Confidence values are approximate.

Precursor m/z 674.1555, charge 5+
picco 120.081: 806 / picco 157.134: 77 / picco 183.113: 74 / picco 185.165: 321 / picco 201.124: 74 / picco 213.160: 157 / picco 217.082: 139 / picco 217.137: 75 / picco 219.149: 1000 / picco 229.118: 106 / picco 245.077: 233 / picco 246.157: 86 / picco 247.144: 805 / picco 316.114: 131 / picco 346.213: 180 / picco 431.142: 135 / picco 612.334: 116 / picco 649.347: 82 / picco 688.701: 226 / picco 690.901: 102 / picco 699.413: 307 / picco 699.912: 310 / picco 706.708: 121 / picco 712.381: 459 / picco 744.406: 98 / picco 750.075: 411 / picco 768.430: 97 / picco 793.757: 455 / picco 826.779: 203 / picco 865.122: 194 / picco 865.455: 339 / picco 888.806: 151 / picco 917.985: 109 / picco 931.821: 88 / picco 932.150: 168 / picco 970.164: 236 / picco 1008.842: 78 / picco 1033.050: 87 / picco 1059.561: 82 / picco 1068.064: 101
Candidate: VFVLDEADVMIATQGHQDQSIRIQRMLPR
Match probability: 90%
Mass error: +2.2 ppm
Explained intensity: 90%
Bond coverage: 13 of 28
Observed mass: 3365.741 Da
Stretches of unproven order: V1-F2, T13-Q14, G15-D18, Q19-R29
Assignments: 699.413 -> y11++; 612.334 -> y15+++; 688.701 -> y17+++; 1068.064 -> y18++; 712.381 -> y18+++; 750.075 -> y19+++; 793.757 -> y20+++; 826.779 -> y21+++; 865.122 -> y22+++; 888.806 -> y23+++; 931.821 -> y24+++; 970.164 -> y25+++; 247.144 -> b2; 346.213 -> b3; 690.901 -> y11-NH3++; 1059.561 -> y18-NH3++; 219.149 -> a2; 183.113 -> internal SI-H2O; 185.165 -> internal VL-CO; 201.124 -> internal SI; 213.160 -> internal VL; 217.082 -> internal DE-CO; 229.118 -> internal LD; 245.077 -> internal DE; 316.114 -> internal DEA; 431.142 -> internal DEAD; 120.081 -> Imm-F; 699.912 -> y11++ M+1; 865.455 -> y22+++ M+1; 932.150 -> y24+++ M+1

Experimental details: Derived from Homo sapiens. Proteolysis was carried out with trypsin. MS2 fragmentation method: HCD.